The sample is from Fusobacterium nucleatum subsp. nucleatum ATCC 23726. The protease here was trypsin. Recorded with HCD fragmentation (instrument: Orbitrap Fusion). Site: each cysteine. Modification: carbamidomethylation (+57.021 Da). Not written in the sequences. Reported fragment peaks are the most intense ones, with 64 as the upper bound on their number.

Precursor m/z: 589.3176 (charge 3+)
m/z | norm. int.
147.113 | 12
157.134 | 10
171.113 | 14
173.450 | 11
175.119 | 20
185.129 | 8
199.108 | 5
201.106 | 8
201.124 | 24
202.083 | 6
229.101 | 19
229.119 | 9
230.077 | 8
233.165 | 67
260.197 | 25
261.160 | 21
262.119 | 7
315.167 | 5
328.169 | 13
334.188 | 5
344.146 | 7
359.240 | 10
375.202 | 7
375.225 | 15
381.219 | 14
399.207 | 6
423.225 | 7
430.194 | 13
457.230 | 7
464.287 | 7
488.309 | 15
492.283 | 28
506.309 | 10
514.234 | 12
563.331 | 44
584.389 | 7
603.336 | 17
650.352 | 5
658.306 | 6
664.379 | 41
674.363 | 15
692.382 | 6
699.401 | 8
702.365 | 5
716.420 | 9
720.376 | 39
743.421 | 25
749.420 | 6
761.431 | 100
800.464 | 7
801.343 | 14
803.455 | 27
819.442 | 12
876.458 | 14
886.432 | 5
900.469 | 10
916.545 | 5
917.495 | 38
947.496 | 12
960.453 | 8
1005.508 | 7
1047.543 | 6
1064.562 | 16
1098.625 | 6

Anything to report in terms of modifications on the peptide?
No, there is none to report.

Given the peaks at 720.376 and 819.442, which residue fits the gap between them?
The gap comes to 99.066. The residue that fits is valine (V), residue mass 99.068.

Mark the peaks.
y1 +R at 175.119; y3 +LA at 359.240; y4 +F at 506.309; y5 +G at 563.331; y6 +T at 664.379; y7 +P at 761.431; y7^2 at 381.219; y8 +D at 876.458; y9 +A at 947.496; b4 at 492.283; b6 +PM at 720.376; b7 +V at 819.442; b9 +AD at 1005.508; y7-H2O at 743.421; b6-H2O at 702.365; a4 at 464.287; a6 at 692.382; internal PMV at 328.169; internal PMVA at 399.207; internal PMVAD at 514.234

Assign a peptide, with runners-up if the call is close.
KVTYPMVADPTGFLAR
Reliability: confident